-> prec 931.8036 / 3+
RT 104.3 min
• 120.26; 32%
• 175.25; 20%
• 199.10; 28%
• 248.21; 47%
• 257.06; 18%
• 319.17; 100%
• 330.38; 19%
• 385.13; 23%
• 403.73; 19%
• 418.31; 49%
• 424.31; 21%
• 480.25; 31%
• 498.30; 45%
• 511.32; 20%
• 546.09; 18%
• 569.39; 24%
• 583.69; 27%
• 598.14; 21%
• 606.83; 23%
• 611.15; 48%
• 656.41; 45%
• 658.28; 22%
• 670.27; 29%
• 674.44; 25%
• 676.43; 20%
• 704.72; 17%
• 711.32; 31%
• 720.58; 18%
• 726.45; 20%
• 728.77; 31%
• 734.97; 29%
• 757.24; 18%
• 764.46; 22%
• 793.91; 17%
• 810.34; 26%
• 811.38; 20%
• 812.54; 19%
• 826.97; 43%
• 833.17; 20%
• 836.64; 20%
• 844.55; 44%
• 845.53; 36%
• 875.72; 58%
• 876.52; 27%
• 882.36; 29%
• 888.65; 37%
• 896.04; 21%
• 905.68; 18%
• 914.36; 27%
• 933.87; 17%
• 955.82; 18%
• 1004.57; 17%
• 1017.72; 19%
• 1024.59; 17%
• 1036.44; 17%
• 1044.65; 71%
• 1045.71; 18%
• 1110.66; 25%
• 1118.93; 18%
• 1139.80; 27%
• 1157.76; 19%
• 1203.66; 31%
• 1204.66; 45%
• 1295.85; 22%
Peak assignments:
  120.26 imm. F
  248.21 y(2)
  319.17 y(3)
  418.31 y(4)
  480.25 b(9)^2 or b(5)-H2O
  498.30 b(5)
  656.41 y(6)-H2O
  674.44 y(6)
  711.32 b(13)^2
  728.77 y(20)^3
  844.55 y(8)
  875.72 b(16)^2
  1044.65 y(10)
  1045.71 y(10)+i
  1139.80 y(21)-H2O^2 or y(11)-H2O
  1157.76 y(11)
  1203.66 b(11)
Assignment: (-17.03)-QAVSEIYKGDEFASQLAEGLQQVATK - very strong, 99%
Formula: C123H193N31O43; Calculated mass: 2792.3869 Da; Cleavages seen: 11 of 25; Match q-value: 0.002; Source protein: Ferritin-like domain-containing protein (KEC54_06445, A0A1P8QJF5); Observed mass: 2792.389 Da

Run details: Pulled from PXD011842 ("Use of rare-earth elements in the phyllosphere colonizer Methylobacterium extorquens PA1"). The sample analysed here came from Methylorubrum extorquens PA1. Sample details: strain: PA1; material: bacterial cells. Digestion of the proteins employed trypsin. The spectra come from Orbitrap Fusion, and fragmentation was by HCD. Low-resolution MS/MS; allow 0.5 m/z on fragment masses.